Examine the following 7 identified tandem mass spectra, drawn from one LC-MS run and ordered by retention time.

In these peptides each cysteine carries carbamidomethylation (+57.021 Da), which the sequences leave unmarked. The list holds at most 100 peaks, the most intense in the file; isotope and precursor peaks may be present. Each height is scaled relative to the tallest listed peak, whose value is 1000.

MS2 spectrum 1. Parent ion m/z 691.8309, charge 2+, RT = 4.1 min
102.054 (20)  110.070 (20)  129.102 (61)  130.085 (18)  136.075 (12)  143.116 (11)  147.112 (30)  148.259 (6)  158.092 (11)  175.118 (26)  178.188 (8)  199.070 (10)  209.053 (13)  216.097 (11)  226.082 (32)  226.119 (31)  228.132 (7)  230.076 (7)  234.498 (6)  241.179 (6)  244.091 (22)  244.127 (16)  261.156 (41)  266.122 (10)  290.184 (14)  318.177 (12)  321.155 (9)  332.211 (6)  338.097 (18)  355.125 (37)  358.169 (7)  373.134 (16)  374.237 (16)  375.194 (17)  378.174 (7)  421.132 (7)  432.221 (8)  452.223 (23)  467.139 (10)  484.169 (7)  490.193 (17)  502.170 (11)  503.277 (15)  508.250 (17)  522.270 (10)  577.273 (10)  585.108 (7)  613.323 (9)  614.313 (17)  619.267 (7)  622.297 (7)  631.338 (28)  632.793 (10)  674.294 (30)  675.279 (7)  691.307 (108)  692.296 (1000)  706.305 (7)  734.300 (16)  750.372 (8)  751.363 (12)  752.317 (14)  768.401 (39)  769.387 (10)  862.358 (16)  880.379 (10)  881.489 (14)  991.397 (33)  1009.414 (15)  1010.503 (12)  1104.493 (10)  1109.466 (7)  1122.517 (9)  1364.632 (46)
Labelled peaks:
y1 +K 147.112
y2 +N 261.156
y3 +L 374.237
y4 +E 503.277
y5 +Q 631.338
y6 +H 768.401
y7 +L 881.489
y8 +E 1010.503
b2 +EN 244.091
b3 +E 373.134
b4 +E 502.170
b6 +LH 752.317
b7 +Q 880.379
b8 +E 1009.414
b9 +L 1122.517
y1-H2O 129.102
y1-NH3 130.085
y2-NH3 244.127
y5-H2O 613.323
y5-NH3 614.313
y6-H2O 750.372
y6-NH3 751.363
b2-H2O 226.082
b3-H2O 355.125
b4-H2O 484.169
b6-H2O 734.300
b7-H2O 862.358
b8-H2O 991.397
b9-H2O 1104.493
a1 102.054
a2 216.097
internal LN 228.132
internal HQ 266.122
internal ELHQ 508.250
immonium H 110.070
Likeliest peptide: ENEELHQELNK
Chance of being right: 0.99

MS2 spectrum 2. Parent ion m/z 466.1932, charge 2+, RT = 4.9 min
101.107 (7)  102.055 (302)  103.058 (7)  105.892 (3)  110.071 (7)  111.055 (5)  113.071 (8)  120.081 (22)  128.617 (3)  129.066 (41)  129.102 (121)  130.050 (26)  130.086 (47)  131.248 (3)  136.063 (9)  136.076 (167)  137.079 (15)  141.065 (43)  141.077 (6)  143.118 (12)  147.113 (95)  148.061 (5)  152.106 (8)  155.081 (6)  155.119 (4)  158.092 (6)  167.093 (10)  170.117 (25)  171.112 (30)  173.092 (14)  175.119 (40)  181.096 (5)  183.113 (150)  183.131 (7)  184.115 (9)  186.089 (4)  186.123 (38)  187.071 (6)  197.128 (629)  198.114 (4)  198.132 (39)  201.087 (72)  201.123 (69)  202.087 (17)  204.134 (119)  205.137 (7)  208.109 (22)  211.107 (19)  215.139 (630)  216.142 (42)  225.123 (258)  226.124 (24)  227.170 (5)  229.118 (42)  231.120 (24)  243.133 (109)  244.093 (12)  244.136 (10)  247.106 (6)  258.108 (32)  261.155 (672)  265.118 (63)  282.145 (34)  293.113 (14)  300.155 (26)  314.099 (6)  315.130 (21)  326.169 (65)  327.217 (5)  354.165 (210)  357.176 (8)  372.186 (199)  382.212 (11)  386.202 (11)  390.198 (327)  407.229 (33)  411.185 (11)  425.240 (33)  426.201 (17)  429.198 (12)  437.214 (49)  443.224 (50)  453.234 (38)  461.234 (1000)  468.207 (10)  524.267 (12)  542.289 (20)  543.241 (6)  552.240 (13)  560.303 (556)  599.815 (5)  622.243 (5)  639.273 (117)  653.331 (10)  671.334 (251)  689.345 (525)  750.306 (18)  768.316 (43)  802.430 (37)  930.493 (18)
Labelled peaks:
y1 +R 175.119
y3 +FD 437.214
y4 +D 552.240
y5 +S 639.273
y6 +E 768.316
b2 +YE 293.113
y1-NH3 158.092
y5-NH3 622.243
y6-H2O 750.306
a2 265.118
immonium E 102.055
immonium F 120.081
immonium Y 136.076
immonium E iso1 103.058
immonium Y iso1 137.079
Likeliest peptide: YESDFDR
Chance of being right: 0.90

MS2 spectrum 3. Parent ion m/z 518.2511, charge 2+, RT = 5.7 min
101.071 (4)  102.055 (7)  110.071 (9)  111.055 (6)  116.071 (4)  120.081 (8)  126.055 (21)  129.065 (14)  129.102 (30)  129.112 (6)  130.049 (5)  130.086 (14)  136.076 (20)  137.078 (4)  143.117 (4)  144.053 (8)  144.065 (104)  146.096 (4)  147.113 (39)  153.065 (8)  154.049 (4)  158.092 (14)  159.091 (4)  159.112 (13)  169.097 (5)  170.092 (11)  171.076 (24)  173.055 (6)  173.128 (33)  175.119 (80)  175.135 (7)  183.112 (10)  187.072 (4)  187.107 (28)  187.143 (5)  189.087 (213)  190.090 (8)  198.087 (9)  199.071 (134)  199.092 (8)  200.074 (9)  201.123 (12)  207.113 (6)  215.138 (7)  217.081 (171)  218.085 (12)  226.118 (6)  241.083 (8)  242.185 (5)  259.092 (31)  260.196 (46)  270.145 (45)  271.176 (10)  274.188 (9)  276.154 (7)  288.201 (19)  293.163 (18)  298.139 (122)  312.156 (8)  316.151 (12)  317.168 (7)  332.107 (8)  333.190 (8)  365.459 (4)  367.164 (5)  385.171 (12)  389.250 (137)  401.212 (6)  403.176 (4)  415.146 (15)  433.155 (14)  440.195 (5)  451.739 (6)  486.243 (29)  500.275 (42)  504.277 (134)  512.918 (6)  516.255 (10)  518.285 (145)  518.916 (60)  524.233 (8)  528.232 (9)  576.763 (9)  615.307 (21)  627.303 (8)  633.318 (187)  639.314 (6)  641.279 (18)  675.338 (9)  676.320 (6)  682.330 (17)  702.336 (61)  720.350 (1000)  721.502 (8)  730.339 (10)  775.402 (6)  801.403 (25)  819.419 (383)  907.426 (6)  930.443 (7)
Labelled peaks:
y1 +R 175.119
y2 +I 288.201
y3 +T 389.250
y4 +D 504.277
y5 +E 633.318
y6 +S 720.350
y7 +V 819.419
b2 +DT 217.081
b3 +V 316.151
y1-NH3 158.092
y2-NH3 271.176
y5-H2O 615.307
y6-H2O 702.336
y7-H2O 801.403
y7-H2O²⁺ 401.212
b2-H2O 199.071
b3-H2O 298.139
b4-H2O 385.171
a2 189.087
internal VS-CO 159.112
internal VS-H2O 169.097
internal TV-CO 173.128
internal TV-H2O 183.112
internal VS 187.107
internal TI-CO 187.143
internal TV 201.123
internal TI 215.138
internal SED 332.107
internal SEDT 433.155
immonium E 102.055
immonium R 129.112
a2 iso1 190.090
b2-H2O iso1 200.074
b2 iso1 218.085
Likeliest peptide: DTVSEDTIR
Chance of being right: 0.99

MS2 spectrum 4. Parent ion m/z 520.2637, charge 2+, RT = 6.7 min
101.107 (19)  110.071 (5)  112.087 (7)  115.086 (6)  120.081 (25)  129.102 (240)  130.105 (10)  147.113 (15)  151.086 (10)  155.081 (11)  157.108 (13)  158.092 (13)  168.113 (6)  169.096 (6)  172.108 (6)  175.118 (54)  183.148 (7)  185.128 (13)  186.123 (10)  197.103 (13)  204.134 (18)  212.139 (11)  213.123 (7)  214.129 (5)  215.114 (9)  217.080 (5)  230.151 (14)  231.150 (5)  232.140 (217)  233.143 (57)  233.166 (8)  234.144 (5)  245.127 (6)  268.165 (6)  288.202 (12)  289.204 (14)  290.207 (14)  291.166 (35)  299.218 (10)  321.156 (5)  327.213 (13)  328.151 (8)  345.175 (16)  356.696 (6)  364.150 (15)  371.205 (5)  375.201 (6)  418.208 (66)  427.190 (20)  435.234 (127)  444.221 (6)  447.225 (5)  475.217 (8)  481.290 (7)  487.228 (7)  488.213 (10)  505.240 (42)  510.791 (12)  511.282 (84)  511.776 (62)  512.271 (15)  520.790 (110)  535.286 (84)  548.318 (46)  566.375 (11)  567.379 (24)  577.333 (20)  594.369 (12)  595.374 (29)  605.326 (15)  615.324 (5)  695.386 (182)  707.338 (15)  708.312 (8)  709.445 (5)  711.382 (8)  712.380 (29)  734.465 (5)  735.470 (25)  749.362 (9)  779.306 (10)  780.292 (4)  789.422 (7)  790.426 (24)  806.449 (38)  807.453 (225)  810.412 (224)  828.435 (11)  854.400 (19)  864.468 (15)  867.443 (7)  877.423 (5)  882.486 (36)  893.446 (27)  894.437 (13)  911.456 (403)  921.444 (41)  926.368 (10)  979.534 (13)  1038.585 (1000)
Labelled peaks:
y1 +K 147.113
y2 +G 204.134
y3 +S 291.166
y5 +PF 535.286
y7 +GD 707.338
y8 +F 854.400
b2 +KG 186.123
b5 +FGD 505.240
b7 +PF 749.362
y1-H2O 129.102
b2-H2O 168.113
b2-NH3 169.096
b5-H2O 487.228
b5-NH3 488.213
a1 101.107
immonium F 120.081
y1-H2O iso1 130.105
Likeliest peptide: KGFGDPFSGK
Chance of being right: 0.90
Probable second peptide in the scan: KTDFIPYR, 2+, precursor 520.28. Ions: y1 175.118, b2 230.151, b3 345.175, y3 435.234, y4 548.318, b5 605.326, y5 695.386, y6 810.412, y7 911.456

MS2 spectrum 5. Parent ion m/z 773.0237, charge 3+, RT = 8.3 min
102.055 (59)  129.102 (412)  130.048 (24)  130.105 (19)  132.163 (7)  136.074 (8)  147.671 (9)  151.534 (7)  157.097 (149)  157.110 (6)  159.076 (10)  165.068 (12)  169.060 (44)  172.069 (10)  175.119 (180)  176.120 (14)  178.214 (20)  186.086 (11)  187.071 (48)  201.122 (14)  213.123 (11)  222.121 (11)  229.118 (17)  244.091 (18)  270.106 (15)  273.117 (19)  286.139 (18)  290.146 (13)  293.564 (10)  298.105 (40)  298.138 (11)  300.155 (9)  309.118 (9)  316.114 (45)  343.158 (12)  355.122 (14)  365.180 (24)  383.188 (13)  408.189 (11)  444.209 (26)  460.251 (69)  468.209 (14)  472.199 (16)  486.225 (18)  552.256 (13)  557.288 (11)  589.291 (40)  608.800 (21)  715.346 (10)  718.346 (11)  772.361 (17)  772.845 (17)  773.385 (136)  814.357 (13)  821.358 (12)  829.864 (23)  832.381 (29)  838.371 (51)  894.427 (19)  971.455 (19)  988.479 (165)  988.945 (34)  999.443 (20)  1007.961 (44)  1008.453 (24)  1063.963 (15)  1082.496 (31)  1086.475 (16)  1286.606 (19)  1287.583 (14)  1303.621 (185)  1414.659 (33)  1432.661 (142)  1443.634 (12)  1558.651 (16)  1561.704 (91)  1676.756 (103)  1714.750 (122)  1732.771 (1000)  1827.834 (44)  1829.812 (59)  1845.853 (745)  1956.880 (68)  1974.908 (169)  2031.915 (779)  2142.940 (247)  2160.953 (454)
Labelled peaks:
y1 +R 175.119
y2 +D 290.146
y4 +GL 460.251
y5 +E 589.291
y7 +NE 832.381
y8 +R 988.479
y9²⁺ +D 552.256
y10²⁺ +L 608.800
y11 +S 1303.621
y12 +E 1432.661
y13 +E 1561.704
y14²⁺ +N 838.371
y15 +G 1732.771
y16 +L 1845.853
y17 +E 1974.908
y18 +G 2031.915
y19 +E 2160.953
b2 +GV 157.097
b3 +E 286.139
b4 +G 343.158
b5 +E 472.199
b20 2142.940
y1-H2O 157.110
y2-NH3 273.117
y8-NH3 971.455
y8-NH3²⁺ 486.225
y9-NH3 1086.475
y11-NH3 1286.606
y12-H2O 1414.659
y14-NH3²⁺ 829.864
y15-H2O 1714.750
y16-H2O 1827.834
y17-H2O 1956.880
a2 129.102
a5 444.209
internal EG-CO 159.076
internal EG-H2O 169.060
internal GN 172.069
internal EG 187.071
internal SL 201.122
internal VE 229.118
internal NE 244.091
internal EGE-H2O 298.105
internal GEL 300.155
internal EGE 316.114
immonium E 102.055
a2 iso1 130.105
y1 iso1 176.120
Likeliest peptide: GVEGELGNEESLDRNEEGLDR
Chance of being right: 0.99

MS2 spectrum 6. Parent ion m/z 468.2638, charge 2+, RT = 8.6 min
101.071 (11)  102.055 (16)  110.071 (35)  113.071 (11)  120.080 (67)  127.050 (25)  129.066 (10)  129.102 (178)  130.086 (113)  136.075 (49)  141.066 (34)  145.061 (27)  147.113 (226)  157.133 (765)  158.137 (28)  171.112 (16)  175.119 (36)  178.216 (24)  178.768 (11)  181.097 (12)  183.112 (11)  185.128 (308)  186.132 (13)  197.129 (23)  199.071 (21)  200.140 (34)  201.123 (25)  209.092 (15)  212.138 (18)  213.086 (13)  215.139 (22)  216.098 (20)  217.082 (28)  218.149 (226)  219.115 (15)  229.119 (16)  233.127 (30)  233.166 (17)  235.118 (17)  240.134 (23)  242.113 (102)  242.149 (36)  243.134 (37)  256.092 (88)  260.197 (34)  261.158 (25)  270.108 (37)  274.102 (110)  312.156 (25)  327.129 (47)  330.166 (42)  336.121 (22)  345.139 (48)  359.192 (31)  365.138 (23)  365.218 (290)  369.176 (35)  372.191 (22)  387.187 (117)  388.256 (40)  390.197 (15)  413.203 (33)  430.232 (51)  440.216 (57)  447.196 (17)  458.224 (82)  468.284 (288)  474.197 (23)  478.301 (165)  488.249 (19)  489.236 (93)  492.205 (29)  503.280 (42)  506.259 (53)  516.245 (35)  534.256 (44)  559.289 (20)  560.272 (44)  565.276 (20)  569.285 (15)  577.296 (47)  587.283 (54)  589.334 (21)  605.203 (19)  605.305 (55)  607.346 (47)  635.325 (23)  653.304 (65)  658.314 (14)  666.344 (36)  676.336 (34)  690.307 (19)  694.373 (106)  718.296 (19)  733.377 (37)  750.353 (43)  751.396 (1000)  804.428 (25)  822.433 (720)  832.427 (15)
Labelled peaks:
y1 +K 147.113
y2 +A 218.149
y3 +F 365.218
y4 +L 478.301
y5 +E 607.346
y6 +S 694.373
y7 +G 751.396
y8 +A 822.433
b2 +LA 185.128
b3 +G 242.149
b5 +SE 458.224
y1-H2O 129.102
y1-NH3 130.086
y2-H2O 200.140
y2-NH3 201.123
y5-H2O 589.334
y8-H2O 804.428
b5-H2O 440.216
a2 157.133
a5 430.232
internal AG-CO 101.071
internal GS-H2O 127.050
internal AG 129.066
internal GS 145.061
internal SE-H2O 199.071
internal EL-CO 215.139
internal AGS 216.098
internal SE 217.082
internal LF-CO 233.166
internal EL 243.134
internal GSE-H2O 256.092
internal LF 261.158
internal GSE 274.102
internal SEL-H2O 312.156
internal SEL 330.166
internal AGSE 345.139
internal GSEL 387.187
immonium E 102.055
immonium F 120.080
a2 iso1 158.137
b2 iso1 186.132
Likeliest peptide: LAGSELFAK
Chance of being right: 0.99

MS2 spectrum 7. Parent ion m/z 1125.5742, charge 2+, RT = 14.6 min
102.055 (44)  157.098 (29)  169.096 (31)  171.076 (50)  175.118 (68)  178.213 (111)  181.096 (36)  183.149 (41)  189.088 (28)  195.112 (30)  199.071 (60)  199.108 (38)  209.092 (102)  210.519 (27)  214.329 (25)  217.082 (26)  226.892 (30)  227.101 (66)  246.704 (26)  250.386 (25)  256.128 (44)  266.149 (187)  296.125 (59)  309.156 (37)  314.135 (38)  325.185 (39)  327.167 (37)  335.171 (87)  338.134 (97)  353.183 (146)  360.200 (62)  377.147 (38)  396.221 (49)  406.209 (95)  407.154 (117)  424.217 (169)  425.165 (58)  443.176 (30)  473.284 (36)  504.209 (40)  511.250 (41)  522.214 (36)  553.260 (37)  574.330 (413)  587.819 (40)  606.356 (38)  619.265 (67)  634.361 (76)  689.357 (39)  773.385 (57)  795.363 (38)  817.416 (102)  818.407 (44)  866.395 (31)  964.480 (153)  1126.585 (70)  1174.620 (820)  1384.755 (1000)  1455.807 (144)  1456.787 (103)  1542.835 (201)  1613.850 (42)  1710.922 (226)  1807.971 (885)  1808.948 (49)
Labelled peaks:
y1 +R 175.118
y3 +GQ 360.200
y4 +I 473.284
y5 +T 574.330
y6 +D 689.357
y8 +GA 817.416
y9 +F 964.480
y11 +PL 1174.620
y11²⁺ 587.819
y13 +PI 1384.755
y14 +A 1455.807
y15 +S 1542.835
y16 +A 1613.850
y17 +P 1710.922
y18 +P 1807.971
b2 +EP 227.101
b4 +ES 443.176
b8 795.363
b9 +A 866.395
b2-H2O 209.092
b3-H2O 338.134
b4-H2O 425.165
b5-H2O 522.214
b6-H2O 619.265
a1 102.055
a2 199.108
internal PA 169.096
internal ES-CO 189.088
internal PP 195.112
internal ES-H2O 199.071
internal ES 217.082
internal PAS 256.128
internal PPA 266.149
internal PES-H2O 296.125
internal PES 314.135
internal PASA 327.167
internal SPPA 353.183
internal PPASA 424.217
Likeliest peptide: EPESPPASAPIPLFGADTIGQR
Chance of being right: 0.99

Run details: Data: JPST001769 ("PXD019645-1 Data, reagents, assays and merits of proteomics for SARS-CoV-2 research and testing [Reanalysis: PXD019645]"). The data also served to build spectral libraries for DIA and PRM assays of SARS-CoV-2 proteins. Proteolysis: trypsin. Instrument: Orbitrap Fusion Lumos.